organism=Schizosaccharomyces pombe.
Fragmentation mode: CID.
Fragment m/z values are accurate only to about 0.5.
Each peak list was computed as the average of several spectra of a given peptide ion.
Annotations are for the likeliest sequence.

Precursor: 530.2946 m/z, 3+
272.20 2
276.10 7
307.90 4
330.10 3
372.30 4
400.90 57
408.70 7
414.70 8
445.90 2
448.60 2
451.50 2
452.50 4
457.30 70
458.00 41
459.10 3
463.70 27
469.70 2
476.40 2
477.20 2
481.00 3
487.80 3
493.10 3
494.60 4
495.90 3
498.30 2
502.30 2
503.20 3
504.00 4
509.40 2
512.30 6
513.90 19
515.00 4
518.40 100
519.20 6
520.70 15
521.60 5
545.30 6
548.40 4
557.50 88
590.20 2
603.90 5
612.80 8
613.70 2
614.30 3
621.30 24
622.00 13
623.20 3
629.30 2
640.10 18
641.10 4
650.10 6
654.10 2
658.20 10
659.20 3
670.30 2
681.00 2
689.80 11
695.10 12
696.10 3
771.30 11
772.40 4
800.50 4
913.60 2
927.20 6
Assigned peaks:
272.20  y2
614.30  y5
800.50  y7
400.90  y7++
913.60  y8
457.30  y8++
513.90  y9++
557.50  y10++
621.30  y11++
695.10  y12++
463.70  y12+++
658.20  b6-H2O
771.30  b7-H2O
612.80  y11-H2O++ or y11-NH3++
659.20  b6-H2O isotope
772.40  b7-H2O isotope
ID: EAFQSILGETLKPR (prob. 99%)
Mods: none; Formula: C71H117N19O22; Calculated mass: 1587.8621 Da; Backbone bonds with an ion: 8 of 13; Protein match: DNA damage tolerance protein rad31 (rad31, P79064); Residues: 193-206